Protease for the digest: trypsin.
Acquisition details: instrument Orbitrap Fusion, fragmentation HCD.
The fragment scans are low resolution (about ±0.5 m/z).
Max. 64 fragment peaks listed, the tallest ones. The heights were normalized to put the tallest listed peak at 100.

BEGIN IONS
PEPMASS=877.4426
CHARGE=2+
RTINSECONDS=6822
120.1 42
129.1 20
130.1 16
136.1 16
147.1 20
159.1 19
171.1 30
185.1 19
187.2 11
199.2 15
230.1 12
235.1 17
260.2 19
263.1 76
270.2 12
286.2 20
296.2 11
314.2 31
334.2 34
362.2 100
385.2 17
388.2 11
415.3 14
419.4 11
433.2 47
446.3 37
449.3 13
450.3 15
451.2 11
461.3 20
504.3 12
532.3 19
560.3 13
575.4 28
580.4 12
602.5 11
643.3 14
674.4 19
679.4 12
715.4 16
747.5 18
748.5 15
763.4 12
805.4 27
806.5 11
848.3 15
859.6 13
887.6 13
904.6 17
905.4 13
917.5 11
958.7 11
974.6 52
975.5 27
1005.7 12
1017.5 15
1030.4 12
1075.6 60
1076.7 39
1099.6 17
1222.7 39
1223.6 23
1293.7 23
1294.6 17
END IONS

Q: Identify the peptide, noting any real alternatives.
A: FDVVAFTGNEVEWIK
Probability: 99%

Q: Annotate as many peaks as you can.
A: 147.1 is y1 | 260.2 is y2 | 446.3 is y3 | 575.4 is y4 | 674.4 is y5 | 917.5 is y7 | 974.6 is y8 | 1075.6 is y9 | 1222.7 is y10 | 1293.7 is y11 | 263.1 is b2 | 362.2 is b3 | 461.3 is b4 | 532.3 is b5 | 679.4 is b6 | 129.1 is y1-18 | 235.1 is a2 | 334.2 is a3 | 433.2 is a4 | 504.3 is a5 | 159.1 is imm. W | 975.5 is y8 M+1 | 1076.7 is y9 M+1 | 1223.6 is y10 M+1 | 1294.6 is y11 M+1